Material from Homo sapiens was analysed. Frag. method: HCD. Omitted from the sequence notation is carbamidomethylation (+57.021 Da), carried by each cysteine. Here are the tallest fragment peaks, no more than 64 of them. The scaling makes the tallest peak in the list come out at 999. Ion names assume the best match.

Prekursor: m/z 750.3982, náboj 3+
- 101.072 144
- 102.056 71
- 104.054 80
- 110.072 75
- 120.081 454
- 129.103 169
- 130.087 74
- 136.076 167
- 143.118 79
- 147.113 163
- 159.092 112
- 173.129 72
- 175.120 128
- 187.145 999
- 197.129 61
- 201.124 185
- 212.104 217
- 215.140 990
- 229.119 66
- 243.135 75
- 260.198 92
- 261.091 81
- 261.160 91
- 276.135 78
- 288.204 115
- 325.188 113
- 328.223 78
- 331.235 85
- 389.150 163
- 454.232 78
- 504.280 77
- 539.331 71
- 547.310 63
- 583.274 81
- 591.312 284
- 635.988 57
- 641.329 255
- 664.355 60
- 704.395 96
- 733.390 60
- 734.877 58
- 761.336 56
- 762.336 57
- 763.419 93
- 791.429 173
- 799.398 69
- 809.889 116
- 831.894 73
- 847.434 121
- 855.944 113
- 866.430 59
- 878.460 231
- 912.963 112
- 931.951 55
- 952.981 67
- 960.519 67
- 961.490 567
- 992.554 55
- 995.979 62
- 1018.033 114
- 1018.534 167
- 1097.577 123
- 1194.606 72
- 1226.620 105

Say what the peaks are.
147.113,y1
260.198,y2
331.235,y3
547.310,y5
733.390,y6
847.434,y7
960.519,y8
1097.577,y9
1226.620,y10
734.877,y12++
799.398,y13++
855.944,y14++
912.963,y15++
961.490,y16++
641.329,y16+++
1018.033,y17++
215.140,b2
328.223,b3
129.103,y1-H2O
130.087,y1-NH3
952.981,y16-NH3++
197.129,b2-H2O
187.145,a2
212.104,internal-PN
243.135,internal-LE
325.188,internal-LPN
454.232,internal-PNLE
583.274,internal-PNLEE
102.056,imm(E)
110.072,imm(H)
159.092,imm(W)
1018.534,y17++ 13C

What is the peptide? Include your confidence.
TLLPNLEEIEHLNWSEALK
Probability: 99%